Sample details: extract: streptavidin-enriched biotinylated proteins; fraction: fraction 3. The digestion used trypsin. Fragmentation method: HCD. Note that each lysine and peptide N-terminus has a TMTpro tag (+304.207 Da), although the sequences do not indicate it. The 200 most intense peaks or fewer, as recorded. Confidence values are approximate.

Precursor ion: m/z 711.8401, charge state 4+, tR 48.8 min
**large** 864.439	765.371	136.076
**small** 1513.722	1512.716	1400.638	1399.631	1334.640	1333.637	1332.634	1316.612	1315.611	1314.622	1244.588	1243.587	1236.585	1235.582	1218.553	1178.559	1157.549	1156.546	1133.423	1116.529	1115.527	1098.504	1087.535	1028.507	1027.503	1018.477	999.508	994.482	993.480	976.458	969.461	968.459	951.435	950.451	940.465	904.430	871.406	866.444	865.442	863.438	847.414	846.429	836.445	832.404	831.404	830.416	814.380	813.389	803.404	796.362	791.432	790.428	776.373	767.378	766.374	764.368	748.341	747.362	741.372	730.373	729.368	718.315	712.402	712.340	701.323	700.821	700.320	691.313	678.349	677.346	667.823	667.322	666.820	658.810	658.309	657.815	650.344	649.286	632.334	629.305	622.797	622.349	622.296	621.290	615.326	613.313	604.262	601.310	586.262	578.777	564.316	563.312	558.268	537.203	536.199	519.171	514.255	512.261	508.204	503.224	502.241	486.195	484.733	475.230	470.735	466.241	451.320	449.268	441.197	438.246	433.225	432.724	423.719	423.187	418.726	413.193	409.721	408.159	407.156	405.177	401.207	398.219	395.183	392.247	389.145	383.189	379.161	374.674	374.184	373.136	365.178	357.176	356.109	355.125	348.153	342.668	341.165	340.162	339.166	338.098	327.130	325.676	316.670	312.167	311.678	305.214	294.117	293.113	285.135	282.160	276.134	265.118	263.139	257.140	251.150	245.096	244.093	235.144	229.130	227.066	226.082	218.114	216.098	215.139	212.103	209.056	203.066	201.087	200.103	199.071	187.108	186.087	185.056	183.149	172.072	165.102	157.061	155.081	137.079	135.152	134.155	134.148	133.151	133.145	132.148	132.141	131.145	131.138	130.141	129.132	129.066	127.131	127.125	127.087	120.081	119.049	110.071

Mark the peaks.
110.071 is Imm-H; 120.081 is Imm-F; 127.087 is internal-PG-CO; 127.125 is tag reporter; 127.131 is tag reporter; 129.132 is tag reporter; 130.141 is tag reporter; 131.138 is tag reporter; 131.145 is tag reporter; 132.141 is tag reporter; 132.148 is tag reporter; 133.145 is tag reporter; 133.151 is tag reporter; 134.148 is tag reporter; 134.155 is tag reporter; 135.152 is tag reporter; 136.076 is Imm-Y; 137.079 is Imm-Y M+1; 155.081 is internal-PG; 172.072 is internal-GN; 185.056 is internal-SD-H2O; 186.087 is internal-GQ; 200.103 is y2-H2O+; 201.087 is y2-NH3+; 203.066 is internal-SD; 212.103 is internal-PGG; 216.098 is internal-TN; 218.114 is y2+; 226.082 is internal-EN-H2O; 235.144 is internal-VY-CO; 244.093 is internal-EN; 245.096 is internal-EN M+1; 251.150 is internal-LH; 257.140 is internal-HF-CO; 263.139 is internal-VY; 265.118 is internal-YT; 276.134 is internal-FQ; 285.135 is internal-HF; 293.113 is internal-YE; 294.117 is internal-YE M+1; 305.214 is tag ion; 339.166 is internal-NEI-H2O; 340.162 is internal-PGGQ; 341.165 is internal-PGGQ M+1; 348.153 is y3-NH3+; 355.125 is internal-ENE-H2O; 357.176 is internal-NEI; 373.136 is internal-ENE; 379.161 is internal-YTN; 389.145 is internal-YEN-H2O; 392.247 is b1+; 398.219 is internal-LHF; 407.156 is internal-YEN; 408.159 is internal-YEN M+1; 413.193 is internal-HFQ; 449.268 is b2+; 466.241 is internal-TNLH; 502.241 is y4+; 503.224 is internal-PGGQY; 512.261 is internal-NLHF; 536.199 is internal-YENE; 537.203 is internal-YENE M+1; 563.312 is b3+; 564.316 is b3+ M+1; 615.326 is y5+; 622.349 is a4+; 632.334 is b4-H2O+; 650.344 is b4+; 657.815 is y12-H2O++; 658.309 is y12-NH3++; 658.810 is y12-NH3++ M+1; 666.820 is y12++; 667.322 is y12++ M+1; 667.823 is y12++ M+2; 729.368 is y6+; 730.373 is y6+ M+1; 747.362 is b5-H2O+; 748.341 is b5-NH3+; 765.371 is b5+; 766.374 is b5+ M+1; 767.378 is b5+ M+2; 813.389 is y7-NH3+; 830.416 is y7+; 836.445 is a6+; 846.429 is b6-H2O+; 847.414 is b6-NH3+; 864.439 is b6+; 865.442 is b6+ M+1; 866.444 is b6+ M+2; 976.458 is y8-NH3+; 993.480 is y8+; 994.482 is y8+ M+1; 999.508 is a7+; 1027.503 is b7+; 1028.507 is b7+ M+1; 1156.546 is b8+; 1157.549 is b8+ M+1; 1178.559 is y10+; 1218.553 is y11-NH3+; 1235.582 is y11+; 1236.585 is y11+ M+1; 1314.622 is y12-H2O+; 1315.611 is y12-NH3+; 1316.612 is y12-NH3+ M+1; 1332.634 is y12+; 1333.637 is y12+ M+1; 1334.640 is y12+ M+2; 1399.631 is b10+; 1400.638 is b10+ M+1; 1512.716 is b11+; 1513.722 is b11+ M+1

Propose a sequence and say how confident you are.
SGNSDVYENEIPGGQYTNLHFQA (confidence 99%)

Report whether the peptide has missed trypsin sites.
No missed sites.